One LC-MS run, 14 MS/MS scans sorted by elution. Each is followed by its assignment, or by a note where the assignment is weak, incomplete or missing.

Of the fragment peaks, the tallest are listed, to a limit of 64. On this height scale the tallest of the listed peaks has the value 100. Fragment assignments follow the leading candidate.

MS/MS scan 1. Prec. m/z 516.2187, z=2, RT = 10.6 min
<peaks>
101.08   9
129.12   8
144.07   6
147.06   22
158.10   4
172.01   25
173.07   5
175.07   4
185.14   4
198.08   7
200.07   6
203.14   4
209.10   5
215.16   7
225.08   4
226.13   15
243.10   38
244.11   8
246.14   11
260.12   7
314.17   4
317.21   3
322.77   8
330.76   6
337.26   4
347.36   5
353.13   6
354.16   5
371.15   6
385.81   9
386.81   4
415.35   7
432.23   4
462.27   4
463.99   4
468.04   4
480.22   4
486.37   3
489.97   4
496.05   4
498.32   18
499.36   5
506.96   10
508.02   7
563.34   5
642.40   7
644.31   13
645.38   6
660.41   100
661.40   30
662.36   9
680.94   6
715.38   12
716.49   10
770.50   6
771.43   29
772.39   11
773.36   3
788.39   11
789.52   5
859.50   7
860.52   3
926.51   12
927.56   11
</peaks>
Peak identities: no ion series assigned
Proposed peptides: unknown

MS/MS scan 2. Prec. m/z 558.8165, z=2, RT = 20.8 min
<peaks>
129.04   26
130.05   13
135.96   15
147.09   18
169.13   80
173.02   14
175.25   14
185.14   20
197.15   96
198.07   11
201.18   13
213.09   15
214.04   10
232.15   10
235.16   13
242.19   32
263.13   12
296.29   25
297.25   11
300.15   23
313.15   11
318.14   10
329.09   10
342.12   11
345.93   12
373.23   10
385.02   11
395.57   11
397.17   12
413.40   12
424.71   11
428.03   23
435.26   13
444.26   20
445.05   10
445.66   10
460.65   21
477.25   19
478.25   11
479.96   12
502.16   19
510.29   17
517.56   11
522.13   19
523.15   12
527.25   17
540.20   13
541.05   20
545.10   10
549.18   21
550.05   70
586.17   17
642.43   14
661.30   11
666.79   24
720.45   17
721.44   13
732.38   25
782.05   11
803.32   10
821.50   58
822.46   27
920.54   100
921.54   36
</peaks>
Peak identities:
| m/z | ion |
|---|---|
| 147.09 | y1 |
| 201.18 | b2 |
| 329.09 | b3 |
| 444.26 | b4 |
| 129.04 | y1-H2O |
| 242.19 | y2-H2O |
| 173.02 | a2 |
| 550.05 | precursor-H2O 2+ |
Proposed peptides: {"TVQDSVVQLK": "50%", "other": "50%"}

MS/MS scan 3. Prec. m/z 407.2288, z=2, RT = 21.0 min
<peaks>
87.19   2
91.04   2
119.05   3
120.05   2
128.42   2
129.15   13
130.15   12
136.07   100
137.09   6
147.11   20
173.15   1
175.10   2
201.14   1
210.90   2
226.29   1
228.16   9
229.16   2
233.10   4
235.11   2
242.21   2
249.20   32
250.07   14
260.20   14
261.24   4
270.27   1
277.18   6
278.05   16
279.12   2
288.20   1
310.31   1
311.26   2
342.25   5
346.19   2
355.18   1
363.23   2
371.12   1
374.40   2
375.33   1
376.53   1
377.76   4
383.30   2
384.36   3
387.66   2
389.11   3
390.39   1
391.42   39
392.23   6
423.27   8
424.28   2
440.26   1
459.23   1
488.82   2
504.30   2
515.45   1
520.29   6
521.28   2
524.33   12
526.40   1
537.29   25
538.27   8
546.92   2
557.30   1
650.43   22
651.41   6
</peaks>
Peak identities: no ion series assigned
Proposed peptides: no confident match

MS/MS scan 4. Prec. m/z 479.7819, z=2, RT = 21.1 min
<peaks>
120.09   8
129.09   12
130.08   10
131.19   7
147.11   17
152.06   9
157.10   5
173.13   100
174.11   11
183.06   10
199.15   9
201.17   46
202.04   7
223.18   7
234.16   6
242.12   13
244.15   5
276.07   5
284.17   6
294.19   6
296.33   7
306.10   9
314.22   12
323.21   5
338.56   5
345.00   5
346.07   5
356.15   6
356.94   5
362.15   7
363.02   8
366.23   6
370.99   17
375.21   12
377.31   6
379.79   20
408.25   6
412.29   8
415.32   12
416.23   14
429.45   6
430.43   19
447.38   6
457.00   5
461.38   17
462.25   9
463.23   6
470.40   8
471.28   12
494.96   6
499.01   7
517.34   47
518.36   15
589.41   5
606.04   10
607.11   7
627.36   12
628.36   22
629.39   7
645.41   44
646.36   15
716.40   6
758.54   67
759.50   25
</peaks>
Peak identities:
| m/z | ion |
|---|---|
| 147.11 | y1 |
| 276.07 | y2 |
| 517.34 | y4 |
| 645.41 | y5 |
| 323.21 | y5 2+ |
| 758.54 | y6 |
| 379.79 | y6 2+ |
| 415.32 | y7 2+ |
| 201.17 | b2 |
| 314.22 | b3 |
| 129.09 | y1-H2O |
| 627.36 | y5-H2O |
| 628.36 | y5-NH3 |
| 183.06 | b2-H2O |
| 296.33 | b3-H2O |
| 173.13 | a2 |
| 518.36 | y4 isotope |
| 629.39 | y5-NH3 isotope |
| 646.36 | y5 isotope |
| 759.50 | y6 isotope |
Proposed peptides: {"EAIQKLEK": "90%"}
Mods: none
Precursor error: -0.3 ppm

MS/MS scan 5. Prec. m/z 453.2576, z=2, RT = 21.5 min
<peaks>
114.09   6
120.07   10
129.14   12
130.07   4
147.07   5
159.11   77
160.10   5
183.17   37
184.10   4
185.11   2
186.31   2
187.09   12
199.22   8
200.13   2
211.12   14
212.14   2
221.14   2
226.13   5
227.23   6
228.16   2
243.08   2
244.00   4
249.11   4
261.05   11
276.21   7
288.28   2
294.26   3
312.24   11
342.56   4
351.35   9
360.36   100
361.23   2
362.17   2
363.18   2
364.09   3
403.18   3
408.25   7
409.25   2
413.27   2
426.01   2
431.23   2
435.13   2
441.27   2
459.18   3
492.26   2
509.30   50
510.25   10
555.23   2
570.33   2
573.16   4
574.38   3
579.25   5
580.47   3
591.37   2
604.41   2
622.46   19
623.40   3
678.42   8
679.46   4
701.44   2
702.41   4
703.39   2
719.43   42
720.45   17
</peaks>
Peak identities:
| m/z | ion |
|---|---|
| 147.07 | y1 |
| 261.05 | y2 |
| 408.25 | y3 |
| 509.30 | y4 |
| 622.46 | y5 |
| 719.43 | y6 |
| 360.36 | y6 2+ |
| 187.09 | b2 |
| 129.14 | y1-H2O |
| 492.26 | y4-NH3 |
| 604.41 | y5-H2O |
| 701.44 | y6-H2O |
| 702.41 | y6-NH3 |
| 351.35 | y6-H2O 2+ |
| 159.11 | a2 |
| 120.07 | imm F |
| 409.25 | y3 isotope |
| 510.25 | y4 isotope |
| 623.40 | y5 isotope |
| 703.39 | y6-NH3 isotope |
| 720.45 | y6 isotope |
Proposed peptides: {"SVPITFNK": "99%"}
Mods: none
Precursor error: -1.3 ppm

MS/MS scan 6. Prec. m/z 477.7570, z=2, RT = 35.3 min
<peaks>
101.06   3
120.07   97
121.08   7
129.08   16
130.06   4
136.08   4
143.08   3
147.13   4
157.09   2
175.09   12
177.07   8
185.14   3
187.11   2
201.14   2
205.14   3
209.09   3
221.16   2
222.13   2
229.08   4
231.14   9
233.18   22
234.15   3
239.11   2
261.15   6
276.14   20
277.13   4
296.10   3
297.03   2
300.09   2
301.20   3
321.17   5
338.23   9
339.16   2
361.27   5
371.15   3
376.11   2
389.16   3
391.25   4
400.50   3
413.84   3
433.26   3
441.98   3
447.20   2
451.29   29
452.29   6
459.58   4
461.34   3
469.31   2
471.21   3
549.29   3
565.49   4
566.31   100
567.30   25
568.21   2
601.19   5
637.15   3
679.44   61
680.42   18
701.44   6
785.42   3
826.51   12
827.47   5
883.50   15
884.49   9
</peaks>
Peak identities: no ion series assigned
Proposed peptides: none found

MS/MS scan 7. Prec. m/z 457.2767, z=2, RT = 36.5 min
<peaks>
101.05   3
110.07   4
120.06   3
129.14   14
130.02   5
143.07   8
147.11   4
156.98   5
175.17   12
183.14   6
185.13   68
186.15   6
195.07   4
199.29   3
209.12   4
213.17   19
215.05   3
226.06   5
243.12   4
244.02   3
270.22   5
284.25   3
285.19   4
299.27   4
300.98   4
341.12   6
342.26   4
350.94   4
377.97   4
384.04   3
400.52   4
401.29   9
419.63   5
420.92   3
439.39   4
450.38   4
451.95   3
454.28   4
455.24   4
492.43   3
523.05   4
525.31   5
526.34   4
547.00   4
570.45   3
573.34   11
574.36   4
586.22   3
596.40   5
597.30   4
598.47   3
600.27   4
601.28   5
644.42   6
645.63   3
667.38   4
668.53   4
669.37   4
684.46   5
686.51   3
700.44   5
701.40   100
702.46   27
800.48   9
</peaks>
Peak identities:
| m/z | ion |
|---|---|
| 175.17 | y1 |
| 573.34 | y5 |
| 644.42 | y6 |
| 701.40 | y7 |
| 213.17 | b2 |
| 270.22 | b3 |
| 454.28 | b5 |
| 195.07 | b2-H2O |
| 185.13 | a2 |
| 574.36 | y5 isotope |
| 702.46 | y7 isotope |
Proposed peptides: {"VIGALGLDR": "70%", "other": "30%"}

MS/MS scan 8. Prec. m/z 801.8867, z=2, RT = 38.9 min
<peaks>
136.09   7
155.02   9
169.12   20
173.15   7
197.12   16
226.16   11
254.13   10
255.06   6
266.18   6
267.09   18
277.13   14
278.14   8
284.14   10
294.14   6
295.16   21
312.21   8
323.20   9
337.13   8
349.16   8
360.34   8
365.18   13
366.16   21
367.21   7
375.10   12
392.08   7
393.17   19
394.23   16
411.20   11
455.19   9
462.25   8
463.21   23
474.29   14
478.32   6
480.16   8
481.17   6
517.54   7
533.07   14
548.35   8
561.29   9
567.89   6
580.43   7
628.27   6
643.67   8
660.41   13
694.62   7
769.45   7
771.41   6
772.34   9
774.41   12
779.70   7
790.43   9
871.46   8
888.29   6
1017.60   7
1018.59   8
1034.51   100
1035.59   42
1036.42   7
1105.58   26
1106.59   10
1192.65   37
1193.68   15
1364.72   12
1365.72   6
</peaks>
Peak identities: no ion series assigned
Proposed peptides: not identified

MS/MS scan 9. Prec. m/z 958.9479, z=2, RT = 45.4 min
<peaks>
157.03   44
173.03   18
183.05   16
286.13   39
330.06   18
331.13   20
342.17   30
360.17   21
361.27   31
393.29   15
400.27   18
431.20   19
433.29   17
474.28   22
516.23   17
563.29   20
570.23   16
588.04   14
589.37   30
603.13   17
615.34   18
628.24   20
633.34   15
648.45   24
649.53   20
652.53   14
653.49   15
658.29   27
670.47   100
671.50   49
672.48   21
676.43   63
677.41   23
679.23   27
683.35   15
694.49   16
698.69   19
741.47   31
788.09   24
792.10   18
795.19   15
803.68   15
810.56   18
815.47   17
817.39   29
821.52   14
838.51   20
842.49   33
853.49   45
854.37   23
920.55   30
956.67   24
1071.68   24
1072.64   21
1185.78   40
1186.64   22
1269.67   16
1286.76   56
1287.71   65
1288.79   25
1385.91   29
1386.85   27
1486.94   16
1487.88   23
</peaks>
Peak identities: no ion series assigned
Proposed peptides: no peptide assigned

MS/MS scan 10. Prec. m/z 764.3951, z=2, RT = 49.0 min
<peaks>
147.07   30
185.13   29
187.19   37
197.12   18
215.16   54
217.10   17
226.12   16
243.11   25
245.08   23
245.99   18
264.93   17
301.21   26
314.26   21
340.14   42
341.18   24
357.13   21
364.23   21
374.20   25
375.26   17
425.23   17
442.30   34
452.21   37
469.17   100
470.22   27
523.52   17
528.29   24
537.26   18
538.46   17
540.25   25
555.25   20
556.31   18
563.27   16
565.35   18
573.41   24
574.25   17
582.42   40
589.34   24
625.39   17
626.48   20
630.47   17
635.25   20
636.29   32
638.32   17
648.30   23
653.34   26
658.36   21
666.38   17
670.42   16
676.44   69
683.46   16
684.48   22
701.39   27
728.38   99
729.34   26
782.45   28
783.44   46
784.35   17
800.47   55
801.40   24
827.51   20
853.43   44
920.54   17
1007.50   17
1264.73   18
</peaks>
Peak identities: no ion series assigned
Proposed peptides: unknown

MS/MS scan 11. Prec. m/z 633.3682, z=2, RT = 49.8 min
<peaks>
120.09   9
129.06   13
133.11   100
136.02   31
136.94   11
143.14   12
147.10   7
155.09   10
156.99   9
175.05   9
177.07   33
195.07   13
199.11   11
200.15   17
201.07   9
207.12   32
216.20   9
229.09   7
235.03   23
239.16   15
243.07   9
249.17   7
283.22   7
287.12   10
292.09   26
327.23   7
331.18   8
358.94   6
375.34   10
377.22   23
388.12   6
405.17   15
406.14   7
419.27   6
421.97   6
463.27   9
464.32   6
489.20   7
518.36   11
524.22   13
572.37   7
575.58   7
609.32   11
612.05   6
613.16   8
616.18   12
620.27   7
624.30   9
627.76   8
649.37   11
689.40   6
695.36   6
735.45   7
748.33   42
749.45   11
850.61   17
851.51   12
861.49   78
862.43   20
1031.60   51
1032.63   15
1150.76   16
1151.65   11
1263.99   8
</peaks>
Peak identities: no ion series assigned
Proposed peptides: no peptide assigned

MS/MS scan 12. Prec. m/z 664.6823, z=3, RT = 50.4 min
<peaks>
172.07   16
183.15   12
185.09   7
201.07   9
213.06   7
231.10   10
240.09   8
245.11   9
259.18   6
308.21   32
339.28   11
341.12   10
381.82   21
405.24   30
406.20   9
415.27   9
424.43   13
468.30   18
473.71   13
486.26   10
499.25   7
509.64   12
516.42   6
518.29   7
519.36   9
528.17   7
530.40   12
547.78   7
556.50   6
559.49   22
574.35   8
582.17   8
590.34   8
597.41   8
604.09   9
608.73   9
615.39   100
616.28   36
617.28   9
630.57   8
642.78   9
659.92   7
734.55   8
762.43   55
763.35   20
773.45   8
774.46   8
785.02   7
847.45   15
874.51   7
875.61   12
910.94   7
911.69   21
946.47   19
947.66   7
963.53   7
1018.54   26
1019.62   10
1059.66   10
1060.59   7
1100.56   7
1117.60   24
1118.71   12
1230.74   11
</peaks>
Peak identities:
| m/z | ion |
|---|---|
| 405.24 | y3 |
| 518.29 | y4 |
| 615.39 | y5 |
| 308.21 | y5 2+ |
| 762.43 | y6 |
| 381.82 | y6 2+ |
| 875.61 | y7 |
| 172.07 | b2 |
| 509.64 | b9 2+ |
| 259.18 | y2-H2O |
| 597.41 | y5-H2O |
| 785.02 | b14-H2O 2+ |
| 406.20 | y3 isotope |
| 616.28 | y5 isotope |
| 763.35 | y6 isotope |
Proposed peptides: {"GNPNKYITEVLFPIKEE isolated at M+1": "30%", "LNDTMANDALRVIGVAYR": "10%", "other": "60%"}
The evidence is split between these peptides.

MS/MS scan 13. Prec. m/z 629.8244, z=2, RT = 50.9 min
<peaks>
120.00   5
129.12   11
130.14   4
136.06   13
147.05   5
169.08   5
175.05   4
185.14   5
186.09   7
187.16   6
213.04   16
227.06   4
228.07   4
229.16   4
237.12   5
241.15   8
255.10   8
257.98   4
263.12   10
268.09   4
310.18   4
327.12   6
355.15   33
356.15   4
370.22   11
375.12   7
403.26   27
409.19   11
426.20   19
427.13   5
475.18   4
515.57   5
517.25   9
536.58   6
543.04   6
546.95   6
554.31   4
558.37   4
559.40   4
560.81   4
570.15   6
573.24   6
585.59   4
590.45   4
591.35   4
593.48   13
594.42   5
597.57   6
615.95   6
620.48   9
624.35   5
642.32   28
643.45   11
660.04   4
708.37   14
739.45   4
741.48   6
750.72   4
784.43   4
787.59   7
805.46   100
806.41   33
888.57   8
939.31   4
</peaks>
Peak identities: no ion series assigned
Proposed peptides: no reliable match

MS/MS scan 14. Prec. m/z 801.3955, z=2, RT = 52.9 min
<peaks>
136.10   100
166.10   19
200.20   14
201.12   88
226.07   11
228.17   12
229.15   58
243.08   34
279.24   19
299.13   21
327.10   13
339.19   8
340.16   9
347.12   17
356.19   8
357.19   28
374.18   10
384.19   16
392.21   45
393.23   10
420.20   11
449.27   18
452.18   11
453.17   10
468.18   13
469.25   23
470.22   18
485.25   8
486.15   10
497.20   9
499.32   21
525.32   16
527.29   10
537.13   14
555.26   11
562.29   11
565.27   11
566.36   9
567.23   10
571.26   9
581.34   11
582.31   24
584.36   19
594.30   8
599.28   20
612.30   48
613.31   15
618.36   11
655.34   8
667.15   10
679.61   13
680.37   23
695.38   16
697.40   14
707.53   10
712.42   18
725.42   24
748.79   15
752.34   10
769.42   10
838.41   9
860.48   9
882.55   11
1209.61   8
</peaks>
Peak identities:
| m/z | ion |
|---|---|
| 166.10 | y1 |
| 279.24 | y2 |
| 393.23 | y3 |
| 229.15 | b2 |
| 392.21 | b3 |
| 555.26 | b4 |
| 612.30 | b5 |
| 725.42 | b6 |
| 838.41 | b7 |
| 1209.61 | b10 |
| 618.36 | y5-NH3 |
| 860.48 | y7-NH3 |
| 374.18 | b3-H2O |
| 594.30 | b5-H2O |
| 201.12 | a2 |
| 527.29 | a4 |
| 584.36 | a5 |
| 697.40 | a6 |
| 136.10 | imm Y |
| 613.31 | b5 isotope |
Proposed peptides: {"DIYYGILENQNLF": "99%"}
Mods: none
Precursor error: -0.5 ppm

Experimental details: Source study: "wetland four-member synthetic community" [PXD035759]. Recorded for this sample: organism: Ruminiclostridium cellulolyticum + Desulfovibrio vulgaris + Methanospirillum hungatei + Methanosaeta concilii; strain: H10 + Hildenborough + JF-1 + GP6; material: cells (quad-culture cell pellet); medium: modified VM medium with 10 g/L cellulose. Proteins were cut into peptides with trypsin. The instrument in this experiment was LTQ Orbitrap Elite; ions were fragmented by HCD. Low-resolution MS/MS; allow 0.5 m/z on fragment masses.